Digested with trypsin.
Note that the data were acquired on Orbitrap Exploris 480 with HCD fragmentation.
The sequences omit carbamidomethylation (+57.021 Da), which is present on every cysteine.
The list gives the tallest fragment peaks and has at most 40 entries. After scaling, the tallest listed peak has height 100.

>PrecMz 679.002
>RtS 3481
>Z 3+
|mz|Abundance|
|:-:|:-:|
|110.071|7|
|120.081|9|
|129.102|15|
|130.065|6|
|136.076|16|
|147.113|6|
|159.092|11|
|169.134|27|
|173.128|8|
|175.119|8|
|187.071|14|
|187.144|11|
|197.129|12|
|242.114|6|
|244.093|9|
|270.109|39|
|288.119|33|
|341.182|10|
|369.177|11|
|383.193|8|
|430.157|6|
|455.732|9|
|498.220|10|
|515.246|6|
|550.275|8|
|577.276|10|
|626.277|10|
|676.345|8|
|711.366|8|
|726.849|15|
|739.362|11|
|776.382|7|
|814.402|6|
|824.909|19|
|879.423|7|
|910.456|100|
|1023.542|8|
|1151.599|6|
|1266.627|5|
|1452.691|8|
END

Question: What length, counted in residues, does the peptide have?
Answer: It has 18 residues.

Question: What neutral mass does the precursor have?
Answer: Computed: 2033.984 Da. Method: (m/z − 1.00728) × 3.

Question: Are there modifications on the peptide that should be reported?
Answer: None.

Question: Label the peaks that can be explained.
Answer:
175.119	y1 +R
577.276	y4 +ELC
676.345	y5 +V
910.456	y7 +PH
455.732	y7++
1023.542	y8 +I
1151.599	y9 +Q
1266.627	y10 +D
1452.691	y12 +GE
726.849	y12++
776.382	y13++ +V
824.909	y14++ +P
187.071	b2 +AD
288.119	b3 +T
270.109	b3-H2O
369.177	b4-H2O
169.134	internal VP-CO
197.129	internal VP
244.093	internal DQ
383.193	internal PVGE
430.157	internal GEDQ
498.220	internal PVGED
626.277	internal PVGEDQ
110.071	immonium H

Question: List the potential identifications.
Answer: ADTVPVGEDQIPHVELCR (confidence 99%)

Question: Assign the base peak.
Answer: That's y7 at m/z 910.456, in other words the last 7 residues (PHVELCR), charge 1+.

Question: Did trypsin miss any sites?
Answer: There are none.